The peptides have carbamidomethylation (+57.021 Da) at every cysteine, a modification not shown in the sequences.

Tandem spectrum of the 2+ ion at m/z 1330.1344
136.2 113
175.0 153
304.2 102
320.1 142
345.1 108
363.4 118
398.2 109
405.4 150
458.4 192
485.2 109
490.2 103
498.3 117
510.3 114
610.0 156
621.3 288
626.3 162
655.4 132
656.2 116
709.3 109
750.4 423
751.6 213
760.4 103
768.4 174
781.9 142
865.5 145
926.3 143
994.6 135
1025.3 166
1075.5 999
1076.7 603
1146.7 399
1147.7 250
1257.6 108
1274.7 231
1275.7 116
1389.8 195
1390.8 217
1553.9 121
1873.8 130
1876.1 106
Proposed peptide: TSSSYFITGYYDQAPLDEYGLLR (secure, 99%)
PTMs: none | Formula: C122H175N27O40 | Calculated mass: 2658.2490 Da | Cleavages seen: 11 of 22 | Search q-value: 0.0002
Marked peaks:
136.2 → immonium Y
175.0 → y_1
345.1 → b_4-H2O
363.4 → b_4
458.4 → y_4
498.3 → a_5
621.3 → y_5
655.4 → b_6-H2O
750.4 → y_6
751.6 → y_6 isotope
768.4 → b_7-H2O
865.5 → y_7
926.3 → b_9-H2O
1075.5 → y_9
1076.7 → y_9 isotope
1146.7 → y_10
1147.7 → y_10 isotope
1257.6 → y_11-NH3
1274.7 → y_11
1275.7 → y_11 isotope
1389.8 → y_12
1873.8 → y_16

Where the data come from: Sample organism: Arabidopsis thaliana. Experimental condition: treatment: mock; material: seedlings; time: 2 h treatment; extract: anti-GFP immunoprecipitate, MAKR5 gel band 60-100 kDa. Proteolysis was carried out with trypsin. Source instrument: Orbitrap Fusion. Fragment tolerance: 0.5 m/z.